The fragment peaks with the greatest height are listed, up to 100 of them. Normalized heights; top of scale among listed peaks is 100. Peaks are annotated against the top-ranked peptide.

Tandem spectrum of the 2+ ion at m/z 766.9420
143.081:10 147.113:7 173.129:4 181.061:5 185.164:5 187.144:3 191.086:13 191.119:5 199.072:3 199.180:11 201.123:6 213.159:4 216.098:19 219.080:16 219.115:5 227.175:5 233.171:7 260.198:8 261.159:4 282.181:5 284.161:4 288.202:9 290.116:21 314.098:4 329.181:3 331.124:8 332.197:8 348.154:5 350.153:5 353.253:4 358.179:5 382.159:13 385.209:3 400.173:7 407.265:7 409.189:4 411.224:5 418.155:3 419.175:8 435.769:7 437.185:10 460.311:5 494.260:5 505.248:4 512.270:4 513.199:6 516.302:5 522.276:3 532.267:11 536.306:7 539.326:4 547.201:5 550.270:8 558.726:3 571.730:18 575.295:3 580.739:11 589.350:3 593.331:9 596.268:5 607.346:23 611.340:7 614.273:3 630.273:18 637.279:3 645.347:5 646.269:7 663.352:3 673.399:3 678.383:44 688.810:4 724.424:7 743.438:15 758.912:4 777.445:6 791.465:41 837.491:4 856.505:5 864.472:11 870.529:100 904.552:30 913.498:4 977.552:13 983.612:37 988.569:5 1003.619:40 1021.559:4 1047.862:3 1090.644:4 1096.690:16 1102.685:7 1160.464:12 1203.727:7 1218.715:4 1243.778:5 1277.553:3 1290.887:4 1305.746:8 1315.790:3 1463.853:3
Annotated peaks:
mz,ion
147.11,y1+
191.09,a2+
219.08,b2+
260.20,y2+
282.18,internal-LPA
290.12,b3+
332.20,internal-AFL
350.15,internal-MAF
409.19,a4+
411.22,internal-PAIE
419.18,b4-H2O+
435.77,y8++
437.19,b4+
460.31,y4+
512.27,internal-PAIET
522.28,a5+
550.27,b5+
589.35,y5+
611.34,internal-PAIETV
645.35,b6-H2O+
663.35,b6+
870.53,y8+
983.61,y9+
1096.69,y10+
1243.78,y11+
Peptide: SMAFLLPAIETVLK
Assignment confidence: almost certain, 99%
Modifications: none
Elemental formula: C72H121N15O19S
Mass error: +0.7 ppm
Matched intensity: 34%
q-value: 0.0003

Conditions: The sample is from Arabidopsis thaliana. Sample conditions: material: cell suspension culture; extract: GSrhino affinity purification, on-bead digest. Digestion protease: trypsin. The data come from Q Exactive.